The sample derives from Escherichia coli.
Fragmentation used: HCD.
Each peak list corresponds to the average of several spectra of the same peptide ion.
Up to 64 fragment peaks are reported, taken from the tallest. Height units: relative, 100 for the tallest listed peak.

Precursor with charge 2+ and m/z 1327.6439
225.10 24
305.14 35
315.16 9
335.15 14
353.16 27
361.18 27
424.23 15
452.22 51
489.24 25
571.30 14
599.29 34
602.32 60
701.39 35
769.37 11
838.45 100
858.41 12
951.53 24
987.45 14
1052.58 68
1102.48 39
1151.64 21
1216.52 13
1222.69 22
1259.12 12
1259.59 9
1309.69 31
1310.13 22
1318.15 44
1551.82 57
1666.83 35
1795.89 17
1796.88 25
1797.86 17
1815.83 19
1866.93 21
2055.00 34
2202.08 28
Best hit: HSQVFSTAEDN[Deamidated]QSAVTIHVLQGER
Match confidence: almost certain
Modified residues: deamidation on N11 | Formula: C112H176N34O41 | Matched intensity: 66% | Protein match: Chaperone protein DnaK (dnaK, P0A6Y8) | Residues: 422-445 | Taxon: Escherichia coli | Residues whose order the peaks leave open: S6-A8, N11-S13, G22-R24
Fragment ions:
225.10 24 b2
305.14 35 ?
315.16 9 int. SQV
335.15 14 b3-H2O
353.16 27 b3
361.18 27 y3
424.23 15 a4
452.22 51 b4
489.24 25 y4
571.30 14 a5
599.29 34 b5
602.32 60 y5
701.39 35 y6
769.37 11 b7-H2O
838.45 100 y7
858.41 12 b8
951.53 24 y8
987.45 14 b9
1052.58 68 y9
1102.48 39 b10
1151.64 21 y10
1216.52 13 ?
1222.69 22 y11
1259.12 12 y23++
1259.59 9 ?
1309.69 31 ?
1310.13 22 ?
1318.15 44 ?
1551.82 57 ?
1666.83 35 ?
1795.89 17 ?
1796.88 25 y16
1797.86 17 y16 isotope
1815.83 19 ?
1866.93 21 ?
2055.00 34 ?
2202.08 28 ?